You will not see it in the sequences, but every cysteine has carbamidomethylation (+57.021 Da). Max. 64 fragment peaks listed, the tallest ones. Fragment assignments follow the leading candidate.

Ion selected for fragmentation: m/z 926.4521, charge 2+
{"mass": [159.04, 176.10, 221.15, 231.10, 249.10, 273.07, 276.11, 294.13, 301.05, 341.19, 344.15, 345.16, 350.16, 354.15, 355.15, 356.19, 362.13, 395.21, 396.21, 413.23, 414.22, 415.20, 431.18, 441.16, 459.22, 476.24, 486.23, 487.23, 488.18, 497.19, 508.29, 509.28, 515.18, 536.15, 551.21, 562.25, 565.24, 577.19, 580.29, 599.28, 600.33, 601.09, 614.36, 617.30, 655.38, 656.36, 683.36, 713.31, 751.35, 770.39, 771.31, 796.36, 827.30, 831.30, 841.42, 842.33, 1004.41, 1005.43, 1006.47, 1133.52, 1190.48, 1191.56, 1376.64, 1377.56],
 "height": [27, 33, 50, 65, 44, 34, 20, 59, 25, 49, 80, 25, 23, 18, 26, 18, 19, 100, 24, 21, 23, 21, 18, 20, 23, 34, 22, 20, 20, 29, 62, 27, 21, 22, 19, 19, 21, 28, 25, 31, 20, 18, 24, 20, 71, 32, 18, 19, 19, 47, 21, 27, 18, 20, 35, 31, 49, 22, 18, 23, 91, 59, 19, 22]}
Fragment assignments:
y2 294.13
y3 395.21
y4 508.29
y5 655.38
y6 770.39
y7 841.42
y8 1004.41
y9 1133.52
y10 1190.48
y11 1376.64
b2 249.10
b3 362.13
b4 476.24
y2-H2O 276.11
b2-H2O 231.10
b3-H2O 344.15
b4-NH3 459.22
b7-NH3 831.30
a2 221.15
imm. W 159.04
y3 iso1 396.21
y4 iso1 509.28
y5 iso1 656.36
y6 iso1 771.31
y8 iso1 1005.43
y10 iso1 1191.56
ID: FTLNWGEYADFLTFK [very high, 99%]
Modified residues: none
Calculated mass: 1850.8879 Da
Mass error: +0.9 ppm
Intensity explained: 56%
Bonds covered: 12 of 14
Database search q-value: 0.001
Source protein: Photosystem I P700 chlorophyll a apoprotein A1 (psaA, Q10VT7)
Precursor neutral mass: 1850.890 Da
Peptide ends: one end was not made by the enzyme
Stretches of unproven order: F1-T2, F14-K15

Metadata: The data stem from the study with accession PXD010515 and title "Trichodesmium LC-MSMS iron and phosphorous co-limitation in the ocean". The material is from Trichodesmium erythraeum IMS101. Sample conditions: strain: IMS101. Digestion protease: trypsin. Note that the instrument was Orbitrap Fusion. The fragment scans are low resolution (about ±0.5 m/z).